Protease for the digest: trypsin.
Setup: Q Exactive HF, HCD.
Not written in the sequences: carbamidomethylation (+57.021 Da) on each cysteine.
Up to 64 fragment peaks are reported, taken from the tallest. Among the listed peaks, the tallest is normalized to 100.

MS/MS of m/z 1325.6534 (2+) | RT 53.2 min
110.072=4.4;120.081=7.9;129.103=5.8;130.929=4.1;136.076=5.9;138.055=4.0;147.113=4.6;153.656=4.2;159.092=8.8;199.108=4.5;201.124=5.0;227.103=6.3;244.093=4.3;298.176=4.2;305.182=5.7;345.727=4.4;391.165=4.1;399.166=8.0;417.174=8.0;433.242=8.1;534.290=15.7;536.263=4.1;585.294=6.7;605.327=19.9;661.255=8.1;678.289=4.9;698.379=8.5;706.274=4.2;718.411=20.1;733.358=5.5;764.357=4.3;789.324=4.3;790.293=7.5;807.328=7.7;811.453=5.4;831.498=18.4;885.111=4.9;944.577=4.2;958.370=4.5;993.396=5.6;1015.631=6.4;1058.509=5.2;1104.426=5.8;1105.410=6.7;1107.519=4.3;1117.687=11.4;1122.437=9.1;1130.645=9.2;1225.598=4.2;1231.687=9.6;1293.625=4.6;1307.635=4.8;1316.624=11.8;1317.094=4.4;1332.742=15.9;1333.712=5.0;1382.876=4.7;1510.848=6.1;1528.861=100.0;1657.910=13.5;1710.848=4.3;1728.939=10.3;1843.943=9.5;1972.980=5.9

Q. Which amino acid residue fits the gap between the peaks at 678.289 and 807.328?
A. The match is glutamate (E): gap 129.039, residue mass 129.043.

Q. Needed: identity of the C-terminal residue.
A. Lysine, i.e. K.

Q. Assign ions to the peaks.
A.
147.113  y1 +K
305.182  y3 +SA
433.242  y5 +GA
534.290  y6 +T
605.327  y7 +A
718.411  y8 +L
831.498  y9 +I
944.577  y10 +I
1130.645  y12 +DA
1231.687  y13 +T
1332.742  y14 +T
1528.861  y16 +PV
1657.910  y17 +E
1728.939  y18 +A
417.174  b3 +WTE
678.289  b5 +FN
807.328  b6 +E
993.396  b8 +DA
1122.437  b9 +E
129.103  y1-H2O
201.124  y2-NH3
1510.848  y16-H2O
399.166  b3-H2O
661.255  b5-NH3
789.324  b6-H2O
1104.426  b9-H2O
1105.410  b9-NH3
199.108  internal EP-CO
227.103  internal EP
244.093  internal NE
298.176  internal PVT
391.165  internal EFN
120.081  F immonium
159.092  W immonium

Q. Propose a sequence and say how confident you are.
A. WTEFNEDAEPVTTDAIILATGASAK (prob. 0.99)